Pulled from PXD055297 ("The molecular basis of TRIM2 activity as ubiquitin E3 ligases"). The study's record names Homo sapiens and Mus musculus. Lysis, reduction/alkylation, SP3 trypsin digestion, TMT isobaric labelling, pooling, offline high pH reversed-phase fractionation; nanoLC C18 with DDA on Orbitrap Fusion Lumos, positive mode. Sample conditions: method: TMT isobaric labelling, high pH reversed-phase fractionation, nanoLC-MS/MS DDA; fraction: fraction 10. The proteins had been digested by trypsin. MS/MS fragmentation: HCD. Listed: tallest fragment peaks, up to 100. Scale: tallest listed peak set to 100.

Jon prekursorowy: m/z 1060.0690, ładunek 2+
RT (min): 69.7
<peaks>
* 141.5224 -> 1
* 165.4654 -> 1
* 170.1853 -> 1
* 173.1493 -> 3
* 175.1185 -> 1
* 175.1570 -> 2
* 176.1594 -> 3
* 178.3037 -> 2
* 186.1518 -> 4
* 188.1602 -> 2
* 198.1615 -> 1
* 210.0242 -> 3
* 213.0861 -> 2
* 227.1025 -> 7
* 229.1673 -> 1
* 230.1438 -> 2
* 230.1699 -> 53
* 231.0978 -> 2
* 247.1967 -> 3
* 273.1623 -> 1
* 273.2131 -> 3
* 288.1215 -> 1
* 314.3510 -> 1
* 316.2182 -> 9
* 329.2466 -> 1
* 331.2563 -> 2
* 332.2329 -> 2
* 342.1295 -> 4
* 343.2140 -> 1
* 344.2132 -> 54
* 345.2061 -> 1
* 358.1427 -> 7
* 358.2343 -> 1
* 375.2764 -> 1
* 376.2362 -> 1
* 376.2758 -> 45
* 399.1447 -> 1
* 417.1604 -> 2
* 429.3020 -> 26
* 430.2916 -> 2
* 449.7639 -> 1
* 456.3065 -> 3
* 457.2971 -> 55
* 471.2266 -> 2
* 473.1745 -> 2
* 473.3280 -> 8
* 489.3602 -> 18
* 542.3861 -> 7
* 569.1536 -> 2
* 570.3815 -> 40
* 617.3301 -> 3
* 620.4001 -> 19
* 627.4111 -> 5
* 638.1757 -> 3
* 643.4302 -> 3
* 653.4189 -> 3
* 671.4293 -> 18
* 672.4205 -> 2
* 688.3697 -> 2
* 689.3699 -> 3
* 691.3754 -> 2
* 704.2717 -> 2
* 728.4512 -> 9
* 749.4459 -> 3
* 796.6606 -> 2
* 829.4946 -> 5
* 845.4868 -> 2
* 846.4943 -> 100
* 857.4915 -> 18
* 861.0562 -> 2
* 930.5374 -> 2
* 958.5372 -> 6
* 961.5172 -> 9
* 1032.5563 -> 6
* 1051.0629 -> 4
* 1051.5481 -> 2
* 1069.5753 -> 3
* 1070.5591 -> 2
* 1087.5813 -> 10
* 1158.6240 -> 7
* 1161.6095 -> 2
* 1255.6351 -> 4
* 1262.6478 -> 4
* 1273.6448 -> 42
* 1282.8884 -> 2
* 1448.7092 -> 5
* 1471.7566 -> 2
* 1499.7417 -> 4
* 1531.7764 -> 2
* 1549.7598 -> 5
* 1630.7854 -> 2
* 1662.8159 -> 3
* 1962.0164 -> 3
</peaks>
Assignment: (tmt)-NLLTGETEADPEMIK(tmt)
Assignment confidence: 0.99
PTMs: a TMT 6/10/11-plex tag on the N-terminus and a TMT 6/10/11-plex tag on K15
Elemental formula: C86[13C]8H157N19[15N]2O31S
Mass error: -2.3 ppm
Share of listed intensity explained: 86%
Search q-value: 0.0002
Observed mass: 2118.123 Da
Stretches of unproven order: none
Ions assigned:
internal DP	213.09
internal PE	227.10
cleaved tag	230.17
internal ET	231.10
internal TGE	288.12
a1	316.22
internal DPE	342.13
b1	344.21
internal PEM	358.14
y1	376.28
internal GETE	417.16
a2	429.30
b2	457.30
internal PEMI	471.23
y2	489.36
a3	542.39
b3	570.38
y3	620.40
a4	643.43
b4-18	653.42
b4	671.43
b5	728.45
y4	749.45
a6	829.49
y5	846.49
b6	857.49
b7	958.54
y6	961.52
y7	1032.56
p-18^2	1051.06
p-17^2	1051.55
b8-18	1069.58
b8-17	1070.56
b8	1087.58
b9	1158.62
y8	1161.61
b10-18	1255.64
y9	1262.65
b10	1273.64
y11	1448.71
a12	1471.76
b12	1499.74
y12	1549.76
b13	1630.79